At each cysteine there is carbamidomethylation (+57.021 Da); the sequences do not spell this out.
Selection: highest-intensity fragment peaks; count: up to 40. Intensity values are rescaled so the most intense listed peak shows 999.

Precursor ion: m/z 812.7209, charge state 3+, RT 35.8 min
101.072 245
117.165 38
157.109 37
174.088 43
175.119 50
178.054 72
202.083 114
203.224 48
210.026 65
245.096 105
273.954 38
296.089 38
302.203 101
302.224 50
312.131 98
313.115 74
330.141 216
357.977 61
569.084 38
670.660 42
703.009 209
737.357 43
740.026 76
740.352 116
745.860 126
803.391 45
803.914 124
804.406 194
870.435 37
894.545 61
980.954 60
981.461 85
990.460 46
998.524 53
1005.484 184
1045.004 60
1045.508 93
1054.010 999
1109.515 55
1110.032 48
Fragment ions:
- y7, 870.435
- y8 +K, 998.524
- y16^2+, 1005.484
- y17^2+ +P, 1054.010
- y17^3+, 703.009
- b2 +NS, 202.083
- b3 +Q, 330.141
- b16^2+, 980.954
- y17-H2O^2+, 1045.004
- y18-NH3^2+, 1109.515
- b3-H2O, 312.131
- b3-NH3, 313.115
- a2, 174.088
- immonium Q, 101.072
- b16^2+ M+1, 981.461
- y17-H2O^2+ M+1, 1045.508
Candidates:
* NSQPPWDQIQEDKKHEEAEK [strong]
PTMs: none | Elemental formula: C104H158N30O38 | Theoretical neutral mass: 2435.1353 Da | Precursor error: +2.3 ppm | Explained intensity: 61% | Backbone bonds with an ion: 6 of 19 | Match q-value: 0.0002 | Protein match: Probable JmjC domain-containing histone demethylation protein 2C (JMJD1C, Q15652) | Protein positions: 429-448 | Measured neutral mass: 2435.141 Da | Order not fixed by the main ion series: N1-S2, P5-D12, K14-E16, E17-K20

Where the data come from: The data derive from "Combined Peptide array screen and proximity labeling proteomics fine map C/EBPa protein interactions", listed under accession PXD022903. Sample from Homo sapiens. Recorded for this sample: strain: NB4; material: cells; extract: neutravidin pulldown of biotinylated proteins; method: BioID, label-free DDA, Q Exactive HF-X. Proteins were subjected to digestion with trypsin. The fragments were produced by HCD.